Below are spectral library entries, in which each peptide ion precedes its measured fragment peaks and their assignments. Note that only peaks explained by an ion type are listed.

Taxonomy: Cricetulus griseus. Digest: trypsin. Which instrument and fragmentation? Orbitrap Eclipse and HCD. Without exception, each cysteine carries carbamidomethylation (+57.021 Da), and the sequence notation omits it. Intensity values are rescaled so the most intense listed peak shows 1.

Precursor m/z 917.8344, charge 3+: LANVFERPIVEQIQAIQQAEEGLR
175.119;0.97 y1
288.203;0.46 y2
299.171;0.30 b3
300.156;0.37 int(EGL)
342.203;0.46 int(IVE)
357.177;0.27 int(VEQ)
474.267;0.24 y4
603.312;0.25 y5
674.347;0.50 b6
698.884;0.50 b12++
802.406;0.56 y7
854.974;0.45 b15++
930.464;1.00 y8
1030.568;0.86 b18-H2O++
1043.549;0.68 y9
1114.587;0.79 y10
1139.661;0.37 b10
1242.646;0.63 y11
1268.700;0.37 b11
1396.757;0.32 b12
Conf.: very strong

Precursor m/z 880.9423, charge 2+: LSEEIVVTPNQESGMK
183.113;0.05 b2-H2O
201.123;0.10 b2
213.160;0.07 int(IV)
217.082;0.08 int(SE)
243.134;0.06 int(EI)
259.093;0.13 int(EE)
312.156;0.12 b3-H2O
312.229;0.05 int(IVV)
330.166;0.06 b3
342.203;0.05 int(EIV)
346.125;0.26 int(SEE)
372.177;0.10 int(EEI)
422.207;0.10 y4
431.214;0.10 a4
441.199;0.17 b4-H2O
459.209;0.54 b4
469.201;0.05 int(PNQE)
544.299;0.13 a5
551.250;0.07 y5
554.283;0.09 b5-H2O
572.294;0.20 b5
643.366;0.05 a6
653.351;0.08 b6-H2O
671.362;0.14 b6
679.308;0.05 y6
770.430;0.05 b7
793.353;0.05 y7
890.405;0.97 y8
973.441;0.05 y9-H2O
991.452;1.00 y9
1090.521;0.90 y10
1189.590;0.80 y11
1302.673;0.18 y12
1431.716;0.05 y13
Conf.: very strong

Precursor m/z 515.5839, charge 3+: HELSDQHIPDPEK
130.086;0.13 y1-NH3
147.113;0.21 y1
199.108;0.07 int(PE-CO)
227.103;0.16 int(PE)
249.099;0.09 b2-H2O
258.145;0.06 y2-H2O
267.109;0.20 b2
276.156;0.08 y2
362.183;0.07 b3-H2O
373.209;1.00 y3
424.189;0.94 b7++
439.183;0.07 int(PDPE)
473.244;0.06 y8-H2O++
473.739;0.06 y8-NH3++
480.731;0.29 b8++
582.254;0.20 b5
585.289;0.59 y5
586.772;0.28 b10++
698.374;0.14 y6
710.312;0.54 b6
847.371;0.21 b7
960.456;0.09 b8
Conf.: very strong